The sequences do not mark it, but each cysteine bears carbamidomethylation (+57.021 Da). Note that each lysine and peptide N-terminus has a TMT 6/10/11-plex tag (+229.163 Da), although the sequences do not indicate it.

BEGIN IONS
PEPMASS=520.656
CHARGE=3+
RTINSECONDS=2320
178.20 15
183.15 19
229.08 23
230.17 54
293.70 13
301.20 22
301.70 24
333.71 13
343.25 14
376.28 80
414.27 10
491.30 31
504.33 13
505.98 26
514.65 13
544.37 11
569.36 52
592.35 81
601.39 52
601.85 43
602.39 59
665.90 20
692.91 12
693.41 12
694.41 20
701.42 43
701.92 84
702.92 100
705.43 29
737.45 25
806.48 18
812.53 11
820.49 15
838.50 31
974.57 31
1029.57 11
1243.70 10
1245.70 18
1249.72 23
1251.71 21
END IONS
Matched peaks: 376.28 = y(1) +K, 491.30 = y(2) +D, 592.35 = y(3) +T, 705.43 = y(4) +I, 806.48 = y(5) +T, 974.57 = y(7) +PA, 343.25 = b(1) +L, 293.70 = b(3)^2+ +SR, 569.36 = b(3)-NH3, 333.71 = b(4)-NH3^2+, 737.45 = b(5)-NH3, 838.50 = b(6)-NH3, 514.65 = parent-H2O^3+, 230.17 = cleaved tag
What it could be: {"LSRPATITDK": "99%"}
Elemental formula: C63[13C]8H124N16[15N]2O20; Theoretical neutral mass: 1558.9448 Da; Intensity explained: 40%; From protein: Plasminogen (Plg, P20918); Position in protein: 673-682; Observed mass: 1558.946 Da

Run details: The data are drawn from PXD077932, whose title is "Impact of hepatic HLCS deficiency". The sample was taken from Mus musculus. Experimental condition: run type: fraction series; material: liver; genotype: Hlcs floxed; time: 24 h fasted; tmt mix: eGFP-injected control and iCre-injected Hlcs liver knockout; fraction: 8. Proteins were cut into peptides with trypsin. Spectra were acquired by HCD fragmentation; the instrument was Orbitrap Fusion Lumos.